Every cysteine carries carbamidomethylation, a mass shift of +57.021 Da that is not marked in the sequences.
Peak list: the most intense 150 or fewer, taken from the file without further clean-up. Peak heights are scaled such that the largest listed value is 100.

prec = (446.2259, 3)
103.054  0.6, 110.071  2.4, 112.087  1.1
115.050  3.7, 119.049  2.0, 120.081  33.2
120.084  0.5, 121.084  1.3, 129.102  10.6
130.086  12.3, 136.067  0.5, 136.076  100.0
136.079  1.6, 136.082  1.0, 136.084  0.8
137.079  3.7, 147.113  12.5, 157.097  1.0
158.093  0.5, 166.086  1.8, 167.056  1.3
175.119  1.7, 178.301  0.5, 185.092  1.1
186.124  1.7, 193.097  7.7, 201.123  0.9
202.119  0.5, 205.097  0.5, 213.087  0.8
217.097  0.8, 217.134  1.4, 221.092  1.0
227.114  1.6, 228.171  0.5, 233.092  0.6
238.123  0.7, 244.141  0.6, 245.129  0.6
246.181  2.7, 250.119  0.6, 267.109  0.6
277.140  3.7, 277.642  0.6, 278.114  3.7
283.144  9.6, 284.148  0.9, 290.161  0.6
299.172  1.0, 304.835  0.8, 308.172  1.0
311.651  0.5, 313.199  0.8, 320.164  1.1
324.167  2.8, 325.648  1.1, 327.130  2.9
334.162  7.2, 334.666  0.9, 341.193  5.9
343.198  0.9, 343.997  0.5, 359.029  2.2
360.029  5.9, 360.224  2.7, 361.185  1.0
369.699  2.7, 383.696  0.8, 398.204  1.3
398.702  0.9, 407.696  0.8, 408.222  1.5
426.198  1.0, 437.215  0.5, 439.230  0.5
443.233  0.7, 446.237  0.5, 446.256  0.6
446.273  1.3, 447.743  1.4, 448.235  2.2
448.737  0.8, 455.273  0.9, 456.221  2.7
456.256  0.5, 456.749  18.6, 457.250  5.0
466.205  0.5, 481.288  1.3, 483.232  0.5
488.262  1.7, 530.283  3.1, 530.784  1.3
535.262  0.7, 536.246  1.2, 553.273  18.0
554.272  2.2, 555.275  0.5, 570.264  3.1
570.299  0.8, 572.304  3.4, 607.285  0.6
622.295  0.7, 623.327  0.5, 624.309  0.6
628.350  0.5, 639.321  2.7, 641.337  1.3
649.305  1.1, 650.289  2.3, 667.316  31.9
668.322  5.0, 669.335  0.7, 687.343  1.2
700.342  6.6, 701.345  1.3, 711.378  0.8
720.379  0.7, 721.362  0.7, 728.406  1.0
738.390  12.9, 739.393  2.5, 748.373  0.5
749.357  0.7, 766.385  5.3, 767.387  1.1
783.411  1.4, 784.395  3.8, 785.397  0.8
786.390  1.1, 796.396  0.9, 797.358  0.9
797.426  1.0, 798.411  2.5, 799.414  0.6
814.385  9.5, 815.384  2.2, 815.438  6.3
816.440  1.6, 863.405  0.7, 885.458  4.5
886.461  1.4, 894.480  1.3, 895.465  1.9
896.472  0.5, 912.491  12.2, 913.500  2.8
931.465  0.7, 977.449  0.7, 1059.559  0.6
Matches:
* GGYFPSRPDNVK, probability 99%
Molecular formula: C60H89N17O18
Calculated mass: 1335.6571 Da
Error: -1.0 ppm
Share of listed intensity explained: 68%
Bonds covered: 9 of 11
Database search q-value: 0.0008
Peptide ends: one end was not made by the enzyme
Peak identities:
ion	m/z
imm. Y	136.076
imm. F	120.081
internal PSRPDN	667.316
y8++	456.749
internal PSRPD	553.273
y1	147.113
y1-NH3	130.086
y8	912.491
y1-H2O	129.102
internal GY-CO	193.097
y7	815.438
internal PSR	341.193
internal PSRPDN iso1	668.322
y8++ iso1	457.250
b2	115.050
b3	278.114
y5	572.304
y9++	530.283
internal PDN	327.130
y8 iso1	913.500
y2	246.181
y3	360.224
internal SRPD	456.221
y7-NH3	798.411
internal PSRPD iso1	554.272
y8-NH3++	448.235
y8-NH3	895.465
internal FPSR	488.262
y7 iso1	816.440
y7++	408.222
internal FP-CO	217.134
y8-H2O	894.480
y9++ iso1	530.784
imm. F iso1	121.084
internal PS	185.092
imm. R-NH3	112.087
internal GY	221.092
internal PDNV	426.198
internal PS-CO	157.097
y7-H2O	797.426
y6	728.406
y3-NH3	343.198
internal PD	213.087
y6-NH3	711.378
y8-NH3++ iso1	448.737
b9	977.449
y7-NH3 iso1	799.414
internal SR	244.141
internal FP	245.129
y9	1059.559
a3	250.119
internal RPDN	483.232
internal PSRPD iso2	555.275
y2-H2O	228.171
y8-NH3 iso1	896.472

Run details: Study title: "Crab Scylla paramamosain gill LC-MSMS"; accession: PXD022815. Sample source (organism): Scylla paramamosain. Digest: trypsin. Tandem mass spectra were obtained on Orbitrap Fusion Lumos by means of HCD fragmentation.